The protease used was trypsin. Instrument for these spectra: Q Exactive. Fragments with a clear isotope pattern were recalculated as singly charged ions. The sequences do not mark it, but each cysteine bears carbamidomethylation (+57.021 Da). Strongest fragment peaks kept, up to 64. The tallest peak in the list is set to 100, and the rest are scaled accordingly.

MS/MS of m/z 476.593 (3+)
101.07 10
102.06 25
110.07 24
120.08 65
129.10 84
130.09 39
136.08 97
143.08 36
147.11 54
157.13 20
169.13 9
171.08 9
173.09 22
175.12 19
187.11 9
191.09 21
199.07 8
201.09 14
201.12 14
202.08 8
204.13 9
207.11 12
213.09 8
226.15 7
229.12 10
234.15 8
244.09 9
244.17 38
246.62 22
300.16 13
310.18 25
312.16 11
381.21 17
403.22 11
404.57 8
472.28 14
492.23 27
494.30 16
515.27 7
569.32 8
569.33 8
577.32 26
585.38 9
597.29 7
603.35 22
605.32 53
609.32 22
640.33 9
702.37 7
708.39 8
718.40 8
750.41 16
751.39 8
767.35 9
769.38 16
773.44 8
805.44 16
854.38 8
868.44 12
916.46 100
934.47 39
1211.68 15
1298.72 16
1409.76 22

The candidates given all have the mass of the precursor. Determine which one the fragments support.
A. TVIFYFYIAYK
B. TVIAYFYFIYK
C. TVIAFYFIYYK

Candidate A.

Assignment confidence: confident
Assigned peaks: b7-H2O 916.46 | imm(Y) 136.08 | y1-H2O 129.10 | imm(F) 120.08 | y1 147.11 | y1-NH3 130.09 | b7 934.47 | y2 310.18 | y3 381.21 | y4 494.30 | b2 201.12 | y5-NH3 640.33